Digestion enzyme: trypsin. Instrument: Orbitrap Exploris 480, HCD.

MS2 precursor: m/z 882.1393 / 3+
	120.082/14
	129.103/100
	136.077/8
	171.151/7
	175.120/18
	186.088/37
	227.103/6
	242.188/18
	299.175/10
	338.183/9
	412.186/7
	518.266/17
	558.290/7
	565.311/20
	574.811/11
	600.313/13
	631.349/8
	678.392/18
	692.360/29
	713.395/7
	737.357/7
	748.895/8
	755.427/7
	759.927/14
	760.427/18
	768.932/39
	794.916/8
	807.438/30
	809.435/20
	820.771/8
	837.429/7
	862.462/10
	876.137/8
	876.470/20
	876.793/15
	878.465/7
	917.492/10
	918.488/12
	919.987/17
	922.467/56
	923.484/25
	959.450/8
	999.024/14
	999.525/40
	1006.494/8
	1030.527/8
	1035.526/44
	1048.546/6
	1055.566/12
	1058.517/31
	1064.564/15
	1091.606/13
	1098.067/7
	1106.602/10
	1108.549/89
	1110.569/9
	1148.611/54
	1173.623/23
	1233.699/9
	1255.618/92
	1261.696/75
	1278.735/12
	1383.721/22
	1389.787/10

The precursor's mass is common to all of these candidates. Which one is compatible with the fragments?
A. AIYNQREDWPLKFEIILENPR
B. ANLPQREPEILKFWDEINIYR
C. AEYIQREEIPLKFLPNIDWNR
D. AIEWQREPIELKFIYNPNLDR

Pick B, ANLPQREPEILKFWDEINIYR.

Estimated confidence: 0.99
Annotation: 1255.62 y9 | 1108.55 y8 | 1261.70 b11 | 922.47 y7 | 1148.61 b10 | 1035.53 b9 | 768.93 b13++ | 186.09 b2 | 807.44 y6 | 692.36 y10++ | 1173.62 y18++ | 1383.72 y10 | 809.44 b7 | 876.47 prec-NH3+++ | 565.31 y4 | 242.19 int LK | 760.43 b13-NH3++ | 678.39 y5 | 175.12 y1 | 518.27 b9++ | 120.08 immonium F | 759.93 b13-H2O++ | 918.49 y14++ | 574.81 b10++ | 1389.79 b12 | 299.18 b3 | 1233.70 a11 | 338.18 y2 | 631.35 b11++ | 136.08 immonium Y | 876.14 prec-H2O+++ | 748.90 y11++ | 737.36 int PQREPE | 227.10 int EP